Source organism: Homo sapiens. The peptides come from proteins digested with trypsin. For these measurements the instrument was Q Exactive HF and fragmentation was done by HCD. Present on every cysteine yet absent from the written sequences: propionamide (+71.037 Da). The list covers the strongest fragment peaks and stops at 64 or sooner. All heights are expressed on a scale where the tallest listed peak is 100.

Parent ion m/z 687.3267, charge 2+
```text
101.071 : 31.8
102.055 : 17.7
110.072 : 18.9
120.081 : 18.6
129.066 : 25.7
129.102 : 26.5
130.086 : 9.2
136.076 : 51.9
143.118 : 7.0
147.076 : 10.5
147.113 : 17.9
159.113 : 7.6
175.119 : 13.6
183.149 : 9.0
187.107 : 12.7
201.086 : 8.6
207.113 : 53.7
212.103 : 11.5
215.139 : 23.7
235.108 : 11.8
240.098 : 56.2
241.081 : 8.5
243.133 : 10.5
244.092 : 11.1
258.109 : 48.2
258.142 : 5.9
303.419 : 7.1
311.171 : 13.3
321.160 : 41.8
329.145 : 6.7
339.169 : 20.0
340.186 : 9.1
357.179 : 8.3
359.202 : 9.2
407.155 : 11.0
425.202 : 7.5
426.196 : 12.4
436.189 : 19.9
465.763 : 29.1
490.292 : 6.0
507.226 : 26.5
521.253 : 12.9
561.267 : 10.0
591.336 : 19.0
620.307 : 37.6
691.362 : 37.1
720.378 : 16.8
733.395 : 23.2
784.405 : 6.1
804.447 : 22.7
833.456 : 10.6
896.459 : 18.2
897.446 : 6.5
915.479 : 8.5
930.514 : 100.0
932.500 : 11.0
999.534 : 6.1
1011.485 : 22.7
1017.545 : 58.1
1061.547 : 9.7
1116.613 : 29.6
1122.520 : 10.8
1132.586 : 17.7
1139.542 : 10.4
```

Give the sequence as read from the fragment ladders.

Precursor m/z 687.3267, charge 2+, neutral mass 1372.639 Da.

The y series is read from the C-terminus and starts from water plus a proton (19.018):
y1 147.113: +128.095 = K
y2 321.160: +174.047 = C(+71.04)
y3 436.189: +115.029 = D
y4 507.226: +71.037 = A
y5 620.307: +113.081 = L/I
y6 733.395: +113.088 = L/I
y7 896.459: +163.064 = Y
y8 1011.485: +115.026 = D
y9 1139.542: +128.057 = Q
Taking the last y ion from MH+ leaves 234.10 = maybe A + Y, or F + S, or H + P; order not shown

Sequence with mass gaps: <gap 234.10>QDYLLADCK. Leu and Ile weigh the same, so both are written L.

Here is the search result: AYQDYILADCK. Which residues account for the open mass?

Gap 234.10 -> AY (234.100)
Peptide mass: 1372.633 Da (calculated).

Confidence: confident
Fragment assignments: y1 at 147.113 | y2 at 321.160 | y3 at 436.189 | y4 at 507.226 | y5 at 620.307 | y6 at 733.395 | y7 at 896.459 | y8 at 1011.485 | y9 at 1139.542 | b2 at 235.108 | y1-H2O at 129.102 | y1-NH3 at 130.086 | y9-NH3 at 1122.520 | y9-H2O^2+ at 561.267 | a2 at 207.113 | internal YQD at 407.155 | immonium Q at 101.071 | immonium Y at 136.076